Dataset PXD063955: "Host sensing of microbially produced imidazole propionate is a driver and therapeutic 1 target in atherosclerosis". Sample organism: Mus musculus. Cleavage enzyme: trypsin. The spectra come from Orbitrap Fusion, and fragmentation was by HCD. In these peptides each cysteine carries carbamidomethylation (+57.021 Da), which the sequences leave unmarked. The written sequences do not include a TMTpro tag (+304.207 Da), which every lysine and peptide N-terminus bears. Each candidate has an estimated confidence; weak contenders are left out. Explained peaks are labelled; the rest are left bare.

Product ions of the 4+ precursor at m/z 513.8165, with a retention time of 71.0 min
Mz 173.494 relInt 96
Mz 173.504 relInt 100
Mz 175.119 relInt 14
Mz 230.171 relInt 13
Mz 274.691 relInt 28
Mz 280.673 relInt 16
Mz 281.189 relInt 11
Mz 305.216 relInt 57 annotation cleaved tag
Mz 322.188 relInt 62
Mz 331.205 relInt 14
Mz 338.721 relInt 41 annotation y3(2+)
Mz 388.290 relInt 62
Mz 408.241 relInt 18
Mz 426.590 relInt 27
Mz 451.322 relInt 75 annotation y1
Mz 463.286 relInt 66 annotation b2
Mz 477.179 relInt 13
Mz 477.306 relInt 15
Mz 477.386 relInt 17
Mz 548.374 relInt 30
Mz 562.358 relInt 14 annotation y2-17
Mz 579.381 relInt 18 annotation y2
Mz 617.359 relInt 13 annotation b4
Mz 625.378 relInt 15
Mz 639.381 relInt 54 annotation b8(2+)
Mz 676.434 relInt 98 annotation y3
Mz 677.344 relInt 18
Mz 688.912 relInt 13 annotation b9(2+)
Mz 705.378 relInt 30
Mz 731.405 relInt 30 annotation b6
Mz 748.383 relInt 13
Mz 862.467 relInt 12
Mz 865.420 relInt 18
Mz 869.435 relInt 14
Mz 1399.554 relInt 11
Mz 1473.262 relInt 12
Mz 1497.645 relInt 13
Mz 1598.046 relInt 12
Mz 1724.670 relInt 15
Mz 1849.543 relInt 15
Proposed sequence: SAPGGGNKVPQK (high)
Modified residues: only the fixed ones | Precursor error: +2.9 ppm | Intensity explained: 40% | Protein match: Nucleophosmin (Npm1, Q61937) | Location: 143-154 | Organism: Mus musculus | Precursor neutral mass: 2051.237 Da | Residues whose order the peaks leave open: S1-A2, P3-G4, N7-K8